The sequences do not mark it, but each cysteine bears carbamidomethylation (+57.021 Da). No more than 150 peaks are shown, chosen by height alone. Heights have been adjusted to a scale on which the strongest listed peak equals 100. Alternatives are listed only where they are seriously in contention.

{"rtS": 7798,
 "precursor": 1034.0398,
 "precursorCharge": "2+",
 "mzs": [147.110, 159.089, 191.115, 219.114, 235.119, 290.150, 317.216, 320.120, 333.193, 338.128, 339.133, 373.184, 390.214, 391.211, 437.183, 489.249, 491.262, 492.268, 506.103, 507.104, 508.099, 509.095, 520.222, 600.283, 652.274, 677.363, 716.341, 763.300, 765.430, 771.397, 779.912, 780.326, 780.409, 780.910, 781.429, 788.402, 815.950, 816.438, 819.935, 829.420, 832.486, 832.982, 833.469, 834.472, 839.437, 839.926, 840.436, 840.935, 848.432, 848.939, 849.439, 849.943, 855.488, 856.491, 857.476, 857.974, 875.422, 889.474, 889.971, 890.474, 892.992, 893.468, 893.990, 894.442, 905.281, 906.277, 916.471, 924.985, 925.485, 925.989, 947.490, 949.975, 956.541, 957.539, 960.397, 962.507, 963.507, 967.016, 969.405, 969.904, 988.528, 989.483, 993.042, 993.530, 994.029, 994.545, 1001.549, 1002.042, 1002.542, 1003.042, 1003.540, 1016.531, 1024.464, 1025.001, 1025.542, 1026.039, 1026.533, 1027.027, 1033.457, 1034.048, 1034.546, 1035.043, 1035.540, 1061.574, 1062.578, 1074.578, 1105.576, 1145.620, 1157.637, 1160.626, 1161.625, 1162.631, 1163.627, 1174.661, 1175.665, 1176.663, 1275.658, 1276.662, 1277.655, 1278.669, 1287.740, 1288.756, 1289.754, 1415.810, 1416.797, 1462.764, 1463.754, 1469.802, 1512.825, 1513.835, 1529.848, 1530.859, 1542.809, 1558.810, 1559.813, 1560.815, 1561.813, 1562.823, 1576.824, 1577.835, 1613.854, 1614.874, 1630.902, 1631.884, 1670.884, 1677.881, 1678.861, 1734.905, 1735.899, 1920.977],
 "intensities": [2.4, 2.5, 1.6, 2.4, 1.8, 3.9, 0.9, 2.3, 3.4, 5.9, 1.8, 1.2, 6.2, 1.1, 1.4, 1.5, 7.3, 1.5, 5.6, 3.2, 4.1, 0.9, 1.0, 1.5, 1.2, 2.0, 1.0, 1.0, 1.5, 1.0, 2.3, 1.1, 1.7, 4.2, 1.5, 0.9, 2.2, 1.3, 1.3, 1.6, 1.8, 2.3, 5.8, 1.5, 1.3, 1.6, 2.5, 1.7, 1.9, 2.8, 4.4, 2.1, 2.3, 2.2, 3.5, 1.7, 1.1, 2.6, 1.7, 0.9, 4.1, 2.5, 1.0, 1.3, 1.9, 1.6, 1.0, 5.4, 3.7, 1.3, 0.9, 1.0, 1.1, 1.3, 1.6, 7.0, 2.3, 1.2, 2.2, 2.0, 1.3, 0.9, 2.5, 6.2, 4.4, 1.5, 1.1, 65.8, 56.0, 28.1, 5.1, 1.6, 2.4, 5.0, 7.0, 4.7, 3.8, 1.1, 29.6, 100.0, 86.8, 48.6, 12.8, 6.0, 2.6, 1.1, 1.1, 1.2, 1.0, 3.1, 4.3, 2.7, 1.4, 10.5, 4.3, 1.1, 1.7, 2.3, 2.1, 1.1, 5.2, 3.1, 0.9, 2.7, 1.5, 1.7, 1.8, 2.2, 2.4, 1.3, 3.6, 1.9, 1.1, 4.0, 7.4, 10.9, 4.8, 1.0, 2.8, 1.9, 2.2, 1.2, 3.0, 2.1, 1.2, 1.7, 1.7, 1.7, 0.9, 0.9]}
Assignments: 147.11 y1, 333.19 y2, 390.21 y3, 491.26 y4, 677.36 y6, 833.47 y7, 962.51 y8, 1061.57 y9, 1174.66 y10, 1287.74 y11, 1415.81 y12, 1529.85 y13, 765.43 y13++, 1630.90 y14, 815.95 y14++, 889.47 y15++, 924.99 y16++, 219.11 b2, 290.15 b3, 437.18 b4, 652.27 b6, 780.33 b7, 1105.58 b10, 1576.82 b14, 1677.88 b15, 839.44 b15++, 1734.91 b16, 1920.98 b17, 373.18 y3-NH3, 816.44 y7-NH3, 1157.64 y10-NH3, 1512.83 y13-NH3, 1613.85 y14-NH3, 857.48 y15-CH4SO++, 892.99 y16-CH4SO++, 916.47 y16-NH3++, 520.22 b5-H2O, 716.34 b7-CH4SO, 763.30 b7-NH3, 829.42 b8-CH4SO, 875.42 b8-H2O, 989.48 b9-NH3, 1558.81 b14-H2O, 1559.81 b14-NH3, 779.91 b14-H2O++, 1670.88 b16-CH4SO, 191.12 a2, 1002.04 precursor-CH4SO++, 1025.54 precursor-NH3++, 159.09 immonium W, 492.27 y4 13C, 780.41 b14-H2O++ 13C, 834.47 y7 13C, 857.97 y15-CH4SO++ 13C, 889.97 y15++ 13C, 890.47 y15++ 13C2, 925.49 y16++ 13C, 925.99 y16++ 13C2, 963.51 y8 13C, 1002.54 precursor-CH4SO++ 13C, 1003.04 precursor-CH4SO++ 13C2, 1003.54 precursor-CH4SO++ 13C3, 1026.04 precursor-NH3++ 13C, 1026.53 precursor-NH3++ 13C2, 1027.03 precursor-NH3++ 13C3, 1062.58 y9 13C, 1175.67 y10 13C, 1176.66 y10 13C2, 1513.84 y13-NH3 13C, 1530.86 y13 13C, 1560.82 b14-NH3 13C, 1561.81 b14-NH3 13C2, 1562.82 b14-NH3 13C3, 1577.84 b14 13C, 1735.90 b16 13C
Peptide: AFAM[Oxidation]TNQILVERSVTGWK
Estimated confidence: confident, 99%
Other contenders: -
Modified residues: oxidation on M4 | Formula: C92H147N25O27S | Precursor error: +1.5 ppm | Intensity explained: 46% | Backbone bonds with an ion: 15 of 17 | Source protein: Carbamoyl-phosphate synthase [ammonia], mitochondrial (Cps1, Q8C196)

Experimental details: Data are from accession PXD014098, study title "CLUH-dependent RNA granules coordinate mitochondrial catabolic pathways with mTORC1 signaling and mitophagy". The sample was taken from Mus musculus. Recorded for this sample: material: primary hepatocytes; genotype: liver-specific Cluh knockout. The protease used was trypsin. Peptides were fragmented with HCD and the spectra were recorded on Q Exactive.